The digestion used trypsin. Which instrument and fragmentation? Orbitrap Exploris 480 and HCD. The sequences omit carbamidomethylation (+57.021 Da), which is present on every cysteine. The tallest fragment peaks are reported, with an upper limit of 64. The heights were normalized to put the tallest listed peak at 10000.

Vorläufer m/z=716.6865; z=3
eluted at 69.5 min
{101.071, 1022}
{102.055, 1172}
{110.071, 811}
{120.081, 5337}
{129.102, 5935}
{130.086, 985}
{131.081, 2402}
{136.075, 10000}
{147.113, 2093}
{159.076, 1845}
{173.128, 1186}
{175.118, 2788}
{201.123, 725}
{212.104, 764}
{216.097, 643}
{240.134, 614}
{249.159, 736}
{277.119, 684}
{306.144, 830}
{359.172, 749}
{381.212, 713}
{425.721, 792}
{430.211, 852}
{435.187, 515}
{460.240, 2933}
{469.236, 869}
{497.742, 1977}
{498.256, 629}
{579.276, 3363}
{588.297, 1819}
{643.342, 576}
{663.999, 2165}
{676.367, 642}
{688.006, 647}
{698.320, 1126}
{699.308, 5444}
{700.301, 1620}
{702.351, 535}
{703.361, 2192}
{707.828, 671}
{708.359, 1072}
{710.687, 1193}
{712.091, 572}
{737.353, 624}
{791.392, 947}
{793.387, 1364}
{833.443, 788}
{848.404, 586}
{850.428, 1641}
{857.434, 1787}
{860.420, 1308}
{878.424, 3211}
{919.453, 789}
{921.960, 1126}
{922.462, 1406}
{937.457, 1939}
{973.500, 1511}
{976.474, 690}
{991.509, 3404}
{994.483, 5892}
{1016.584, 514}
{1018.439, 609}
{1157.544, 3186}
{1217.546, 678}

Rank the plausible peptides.
SAFEKLDSIYGSFDKPSEK [0.99]

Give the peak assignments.
102.055: immonium E, 120.081: immonium F, 129.102: y1-H2O, 130.086: y1-NH3, 131.081: a2, 136.075: immonium Y, 147.113: y1, 159.076: b2, 173.128: int. SI-CO, 201.123: int. SI, 277.119: int. FE, 306.144: b3, 425.721: y7²⁺, 435.187: b4, 460.240: y4, 469.236: y8²⁺, 497.742: y9²⁺, 579.276: y10²⁺, 663.999: y17³⁺, 676.367: b6, 703.361: y6, 710.687: prec-H2O³⁺, 791.392: b7, 793.387: y14²⁺, 850.428: y7, 857.434: y15²⁺, 860.420: b8-H2O, 878.424: b8, 919.453: y8-H2O, 921.960: y16²⁺, 922.462: y16²⁺ 13C, 937.457: y8, 973.500: b9-H2O, 976.474: y9-H2O, 991.509: b9, 994.483: y9, 1157.544: y10